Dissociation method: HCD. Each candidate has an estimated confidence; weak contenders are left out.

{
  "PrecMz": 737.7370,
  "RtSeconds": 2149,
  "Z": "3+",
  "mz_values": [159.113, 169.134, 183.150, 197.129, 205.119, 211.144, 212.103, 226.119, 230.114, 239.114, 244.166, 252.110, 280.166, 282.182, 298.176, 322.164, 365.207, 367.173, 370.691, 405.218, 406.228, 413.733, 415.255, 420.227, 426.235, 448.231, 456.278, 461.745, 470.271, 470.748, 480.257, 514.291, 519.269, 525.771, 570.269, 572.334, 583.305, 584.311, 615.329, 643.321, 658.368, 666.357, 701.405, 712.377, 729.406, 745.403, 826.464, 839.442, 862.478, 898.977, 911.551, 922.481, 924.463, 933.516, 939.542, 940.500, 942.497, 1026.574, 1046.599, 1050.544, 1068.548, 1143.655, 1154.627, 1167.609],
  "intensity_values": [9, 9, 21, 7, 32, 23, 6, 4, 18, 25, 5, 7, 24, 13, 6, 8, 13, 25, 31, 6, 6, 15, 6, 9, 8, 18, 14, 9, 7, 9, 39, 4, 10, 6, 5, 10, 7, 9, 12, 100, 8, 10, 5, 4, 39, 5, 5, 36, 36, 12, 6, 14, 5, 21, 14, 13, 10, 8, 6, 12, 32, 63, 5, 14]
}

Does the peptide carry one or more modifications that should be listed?
No modification to report.

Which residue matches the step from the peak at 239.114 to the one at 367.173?
The interval measures 128.059 and matches glutamine (Q), residue mass 128.059.

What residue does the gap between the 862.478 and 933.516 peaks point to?
Observed 71.038, residue mass 71.037, matched to alanine (A).

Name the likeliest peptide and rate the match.
THQIYPVTQPLAPVHNPISV
P(correct): 99%
Other possibilities: n/a

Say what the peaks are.
643.321 is b5 | 1143.655 is y11 | 480.257 is b4 | 862.478 is y8 | 839.442 is b7 | 205.119 is y2 | 1068.548 is b9 | 370.691 is b6²⁺ | 367.173 is b3 | 239.114 is b2 | 280.166 is int. PVT-H2O | 211.144 is int. PL | 183.150 is int. PL-CO | 933.516 is y9 | 448.231 is int. PVHN | 230.114 is int. TQ | 922.481 is b8-H2O | 282.182 is int. PLA | 898.977 is b16²⁺ | 615.329 is a5 | 1050.544 is b9-H2O | 666.357 is y6 | 572.334 is y11²⁺ | 420.227 is b7²⁺ | 169.134 is int. PV-CO | 461.745 is b8-H2O²⁺ | 470.748 is b8²⁺ | 658.368 is y18³⁺ | 322.164 is b5²⁺ | 426.235 is int. PVTQ | 583.305 is b10²⁺ | 252.110 is int. HN | 197.129 is int. PV | 525.771 is b9-H2O²⁺ | 298.176 is int. PVT | 212.103 is int. NP | 415.255 is y4 | 1046.599 is y10 | 226.119 is int. QP